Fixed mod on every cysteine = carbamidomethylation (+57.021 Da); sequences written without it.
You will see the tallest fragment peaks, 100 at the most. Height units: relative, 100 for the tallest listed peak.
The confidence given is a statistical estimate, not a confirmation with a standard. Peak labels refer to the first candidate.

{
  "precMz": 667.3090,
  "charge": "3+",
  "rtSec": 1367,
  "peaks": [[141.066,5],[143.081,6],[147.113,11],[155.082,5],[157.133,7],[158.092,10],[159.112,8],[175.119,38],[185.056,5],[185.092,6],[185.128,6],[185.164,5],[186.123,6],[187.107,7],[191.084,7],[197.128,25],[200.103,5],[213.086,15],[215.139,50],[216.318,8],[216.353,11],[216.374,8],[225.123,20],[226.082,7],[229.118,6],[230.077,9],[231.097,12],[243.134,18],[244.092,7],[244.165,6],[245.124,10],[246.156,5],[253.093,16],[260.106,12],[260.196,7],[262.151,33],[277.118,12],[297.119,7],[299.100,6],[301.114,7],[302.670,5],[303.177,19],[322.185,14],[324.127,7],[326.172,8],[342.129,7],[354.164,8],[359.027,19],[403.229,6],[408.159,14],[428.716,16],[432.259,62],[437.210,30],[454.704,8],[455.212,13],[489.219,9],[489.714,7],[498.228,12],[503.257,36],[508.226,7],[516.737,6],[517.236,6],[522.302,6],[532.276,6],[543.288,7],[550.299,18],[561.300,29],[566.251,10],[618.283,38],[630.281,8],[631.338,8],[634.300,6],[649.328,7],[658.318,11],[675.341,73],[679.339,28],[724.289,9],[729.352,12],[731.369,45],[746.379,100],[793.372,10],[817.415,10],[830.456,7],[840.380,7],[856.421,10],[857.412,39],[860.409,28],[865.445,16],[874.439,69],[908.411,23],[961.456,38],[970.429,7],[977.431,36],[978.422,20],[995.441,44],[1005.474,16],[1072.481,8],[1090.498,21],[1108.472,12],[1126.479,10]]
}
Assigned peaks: a2 = 157.133, y1-NH3 = 158.092, y1 = 175.119, b2 = 185.128, internal-QA = 200.103, internal-LE-CO = 215.139, internal-LE-H2O = 225.123, internal-EN-H2O = 226.082, internal-DL = 229.118, internal-ND = 230.077, internal-LE = 243.134, internal-EN = 244.092, y2-NH3 = 245.124, internal-HD = 253.093, internal-MQ = 260.106, y2 = 262.151, internal-NEG = 301.114, b3 = 322.185, y8-H2O^2 = 428.716, y4 = 432.259, b4 = 437.210, b8^2 = 454.704, b9-H2O^2 = 489.219, b9-NH3^2 = 489.714, b9^2 = 498.228, a5 = 522.302, y5-H2O = 543.288, b5 = 550.299, y5 = 561.300, y6-NH3 = 658.318, y6 = 675.341, b6 = 679.339, y7-NH3 = 729.352, y7 = 746.379, b7 = 793.372, y8-H2O = 856.421, y8-NH3 = 857.412, y8 = 874.439, b8 = 908.411, b9-H2O = 977.431, b9-NH3 = 978.422, b9 = 995.441, y9 = 1005.474, b10-H2O = 1108.472, b10 = 1126.479
Leading candidate: LAHDLENDSMQANEGISR
Est. probability: 99%
PTMs: none
Theoretical neutral mass: 1998.9065 Da
Mass error: -0.7 ppm
Explained intensity: 61%
Cleavages seen: 15 of 17
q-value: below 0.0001
Protein: Dentin sialophosphoprotein (EmuJ_000750800, A0A068YCE1)
Organism: Echinococcus multilocularis
Observed mass: 1998.905 Da
Residues whose order the peaks leave open: L1-A2, G15-I16

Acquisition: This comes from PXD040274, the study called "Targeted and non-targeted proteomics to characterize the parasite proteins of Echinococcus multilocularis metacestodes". The material is from Echinococcus multilocularis. Experimental condition: material: metacestode vesicle tissue; method: nanoLC C18, Q Exactive, data-dependent label-free. Enzyme used for proteolysis: trypsin. Precursor fragmentation: HCD.